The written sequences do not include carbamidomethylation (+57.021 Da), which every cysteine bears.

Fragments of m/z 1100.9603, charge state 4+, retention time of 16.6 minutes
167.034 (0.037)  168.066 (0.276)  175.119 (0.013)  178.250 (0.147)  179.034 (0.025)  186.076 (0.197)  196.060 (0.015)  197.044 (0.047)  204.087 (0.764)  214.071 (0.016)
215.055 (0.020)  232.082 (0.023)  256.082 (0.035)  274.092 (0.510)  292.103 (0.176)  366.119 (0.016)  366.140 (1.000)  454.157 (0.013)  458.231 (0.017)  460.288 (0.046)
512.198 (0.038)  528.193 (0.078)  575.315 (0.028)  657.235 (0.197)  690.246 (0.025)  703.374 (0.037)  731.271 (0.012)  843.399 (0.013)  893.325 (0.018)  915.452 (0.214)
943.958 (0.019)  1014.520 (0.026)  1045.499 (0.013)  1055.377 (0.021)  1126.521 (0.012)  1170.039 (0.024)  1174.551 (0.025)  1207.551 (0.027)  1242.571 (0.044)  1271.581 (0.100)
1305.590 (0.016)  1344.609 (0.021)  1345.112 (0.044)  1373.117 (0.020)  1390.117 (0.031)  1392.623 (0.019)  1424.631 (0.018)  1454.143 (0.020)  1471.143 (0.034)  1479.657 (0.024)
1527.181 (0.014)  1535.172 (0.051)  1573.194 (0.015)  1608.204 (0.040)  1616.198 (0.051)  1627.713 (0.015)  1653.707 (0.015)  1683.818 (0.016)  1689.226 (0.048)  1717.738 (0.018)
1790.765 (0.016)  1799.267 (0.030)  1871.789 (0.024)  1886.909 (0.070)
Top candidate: GLTFQQN(+2059.73)ASSMCVPDQDTAIR at M+2
Match confidence: 0.90
Explained intensity: 81%
Cleavages seen: 10 of 20
Precursor neutral mass: 4399.812 Da (M+2 peak)
Assignments: 168.066 HexNAc-2H2O, 175.119 y1+, 186.076 HexNAc-H2O, 204.087 HexNAc, 274.092 NeuAc-H2O, 292.103 NeuAc, 366.140 HexHexNAc, 458.231 y8++, 460.288 y4+, 512.198 HexHexNAcFuc, 528.193 Hex2HexNAc, 575.315 y5+, 657.235 HexHexNAcNeuAc, 703.374 y6+, 843.399 b8-NH3+, 915.452 y8+, 1014.520 y9+, 1170.039 Y0++, 1174.551 y10+, 1271.581 Y1++, 1305.590 y11+, 1344.609 Y1+Fuc++, 1345.112 Y1+Fuc++ iso1, 1373.117 Y2++, 1392.623 y12+, 1424.631 b13+, 1454.143 Y3++, 1479.657 y13+, 1535.172 Y4++, 1616.198 Y5++

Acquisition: Sample species: Homo sapiens. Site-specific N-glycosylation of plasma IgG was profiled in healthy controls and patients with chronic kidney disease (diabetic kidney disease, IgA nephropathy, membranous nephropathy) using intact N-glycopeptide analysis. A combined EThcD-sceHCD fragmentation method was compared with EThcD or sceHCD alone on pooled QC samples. Proteolytic enzyme: trypsin. Instrument: Orbitrap Fusion Lumos, HCD.